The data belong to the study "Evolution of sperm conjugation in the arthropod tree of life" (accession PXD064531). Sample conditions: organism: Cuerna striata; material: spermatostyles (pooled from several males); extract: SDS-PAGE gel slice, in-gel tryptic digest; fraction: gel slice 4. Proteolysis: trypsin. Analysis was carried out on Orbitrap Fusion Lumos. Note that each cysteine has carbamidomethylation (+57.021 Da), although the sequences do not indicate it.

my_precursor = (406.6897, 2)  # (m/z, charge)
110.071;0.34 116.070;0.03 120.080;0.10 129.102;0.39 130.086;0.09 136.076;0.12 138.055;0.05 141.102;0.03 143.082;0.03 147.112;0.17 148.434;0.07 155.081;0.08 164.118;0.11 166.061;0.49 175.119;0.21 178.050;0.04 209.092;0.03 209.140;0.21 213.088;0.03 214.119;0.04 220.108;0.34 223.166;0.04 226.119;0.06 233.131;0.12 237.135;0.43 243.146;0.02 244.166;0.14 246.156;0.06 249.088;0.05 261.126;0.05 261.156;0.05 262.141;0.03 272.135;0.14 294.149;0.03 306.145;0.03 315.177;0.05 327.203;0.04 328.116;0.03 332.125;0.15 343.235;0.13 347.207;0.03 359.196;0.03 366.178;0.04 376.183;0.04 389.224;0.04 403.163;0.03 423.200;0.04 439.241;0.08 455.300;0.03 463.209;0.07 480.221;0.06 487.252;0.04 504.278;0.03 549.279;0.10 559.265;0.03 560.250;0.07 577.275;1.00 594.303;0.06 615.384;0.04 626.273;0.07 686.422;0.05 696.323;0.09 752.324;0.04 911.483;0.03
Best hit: M(ox)AQYAGR (prob. 80%)
Observed mass: 811.365 Da
Peak annotations:
175.119  y1
594.303  y5
577.275  y5-NH3
155.081  b2-CH4SO
136.076  immonium Y